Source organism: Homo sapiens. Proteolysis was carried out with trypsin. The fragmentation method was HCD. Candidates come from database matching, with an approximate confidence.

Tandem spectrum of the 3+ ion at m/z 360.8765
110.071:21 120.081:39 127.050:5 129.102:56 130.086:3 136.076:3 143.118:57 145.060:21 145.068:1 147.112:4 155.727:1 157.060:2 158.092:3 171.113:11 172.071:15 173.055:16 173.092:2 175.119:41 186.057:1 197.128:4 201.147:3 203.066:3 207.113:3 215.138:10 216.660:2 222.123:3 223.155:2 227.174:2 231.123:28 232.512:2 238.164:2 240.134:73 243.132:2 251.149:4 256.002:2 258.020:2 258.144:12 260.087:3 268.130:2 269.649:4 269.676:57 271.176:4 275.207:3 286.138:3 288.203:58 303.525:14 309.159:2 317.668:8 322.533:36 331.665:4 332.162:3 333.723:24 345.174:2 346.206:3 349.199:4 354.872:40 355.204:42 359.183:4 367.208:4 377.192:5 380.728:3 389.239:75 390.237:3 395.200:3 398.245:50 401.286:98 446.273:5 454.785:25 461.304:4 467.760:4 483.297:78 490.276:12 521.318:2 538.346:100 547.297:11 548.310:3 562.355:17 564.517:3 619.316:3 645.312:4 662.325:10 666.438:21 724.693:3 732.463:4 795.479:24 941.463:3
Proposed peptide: N(deam)GIEKHLLR (0.99)
Modifications: deamidation on N1 | Calculated mass: 1079.6087 Da | Mass error: -1.0 ppm | Matched intensity: 73% | Taxon: Homo sapiens | Measured neutral mass: 1079.608 Da
Explained peaks:
175.119  y1
288.203  y2
401.286  y3
201.147  y3(2+)
538.346  y4
269.676  y4(2+)
666.438  y5
333.723  y5(2+)
795.479  y6
398.245  y6(2+)
454.785  y7(2+)
303.525  y7(3+)
483.297  y8(2+)
322.533  y8(3+)
173.055  b2
286.138  b3
158.092  y1-NH3
271.176  y2-NH3
521.318  y4-NH3
389.239  y6-H2O(2+)
446.273  y7-NH3(2+)
268.130  b3-H2O
662.325  b6-H2O
331.665  b6-H2O(2+)
145.060  a2
258.144  a3
354.872  p-H2O(3+)
355.204  p-NH3(3+)
143.118  GI-CO internal
171.113  GI internal
215.138  IE-CO internal
223.155  HL-CO internal
227.174  LL internal
243.132  IE internal
251.149  HL internal
377.192  EKH-H2O internal
395.200  EKH internal
110.071  imm H